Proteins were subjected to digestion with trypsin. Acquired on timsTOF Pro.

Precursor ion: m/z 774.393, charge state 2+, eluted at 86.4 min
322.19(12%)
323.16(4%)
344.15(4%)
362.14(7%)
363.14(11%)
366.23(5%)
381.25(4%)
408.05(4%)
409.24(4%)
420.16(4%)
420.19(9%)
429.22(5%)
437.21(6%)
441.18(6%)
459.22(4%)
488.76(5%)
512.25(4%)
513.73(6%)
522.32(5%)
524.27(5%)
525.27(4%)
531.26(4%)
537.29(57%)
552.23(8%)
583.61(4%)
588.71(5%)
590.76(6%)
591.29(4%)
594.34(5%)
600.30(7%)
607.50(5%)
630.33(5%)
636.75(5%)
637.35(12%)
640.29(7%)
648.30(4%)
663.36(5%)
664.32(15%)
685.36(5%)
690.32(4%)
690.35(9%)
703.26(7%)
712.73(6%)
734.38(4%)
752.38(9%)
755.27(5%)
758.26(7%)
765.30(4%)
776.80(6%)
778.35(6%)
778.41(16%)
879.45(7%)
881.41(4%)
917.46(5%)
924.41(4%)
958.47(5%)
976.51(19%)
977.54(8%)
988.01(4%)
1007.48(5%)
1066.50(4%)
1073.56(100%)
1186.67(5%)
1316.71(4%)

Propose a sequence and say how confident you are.
TMELPPTILDDFR
Estimated probability: 0.99

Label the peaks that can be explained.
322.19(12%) [y2]
323.16(4%) [unassigned]
344.15(4%) [unassigned]
362.14(7%) [b3]
363.14(11%) [unassigned]
366.23(5%) [unassigned]
381.25(4%) [unassigned]
408.05(4%) [unassigned]
409.24(4%) [int LPPT]
420.16(4%) [unassigned]
420.19(9%) [y3-NH3]
429.22(5%) [unassigned]
437.21(6%) [y3]
441.18(6%) [unassigned]
459.22(4%) [unassigned]
488.76(5%) [y8^2]
512.25(4%) [unassigned]
513.73(6%) [unassigned]
522.32(5%) [int PPTIL]
524.27(5%) [unassigned]
525.27(4%) [unassigned]
531.26(4%) [unassigned]
537.29(57%) [y9^2]
552.23(8%) [y4]
583.61(4%) [unassigned]
588.71(5%) [unassigned]
590.76(6%) [unassigned]
591.29(4%) [unassigned]
594.34(5%) [unassigned]
600.30(7%) [unassigned]
607.50(5%) [unassigned]
630.33(5%) [unassigned]
636.75(5%) [unassigned]
637.35(12%) [int PPTILD]
640.29(7%) [unassigned]
648.30(4%) [y5-NH3]
663.36(5%) [unassigned]
664.32(15%) [unassigned]
685.36(5%) [unassigned]
690.32(4%) [unassigned]
690.35(9%) [unassigned]
703.26(7%) [unassigned]
712.73(6%) [unassigned]
734.38(4%) [unassigned]
752.38(9%) [unassigned]
755.27(5%) [unassigned]
758.26(7%) [unassigned]
765.30(4%) [unassigned]
776.80(6%) [unassigned]
778.35(6%) [unassigned]
778.41(16%) [y6]
879.45(7%) [y7]
881.41(4%) [unassigned]
917.46(5%) [unassigned]
924.41(4%) [unassigned]
958.47(5%) [unassigned]
976.51(19%) [y8]
977.54(8%) [unassigned]
988.01(4%) [unassigned]
1007.48(5%) [unassigned]
1066.50(4%) [unassigned]
1073.56(100%) [y9]
1186.67(5%) [unassigned]
1316.71(4%) [unassigned]

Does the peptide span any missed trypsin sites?
It has none.

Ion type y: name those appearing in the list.
y2, y3, y4, y6, y7, y8 and y9.

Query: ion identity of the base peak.
At m/z 1073.56: y9, corresponding to the last 9 residues (PPTILDDFR), charge 1+.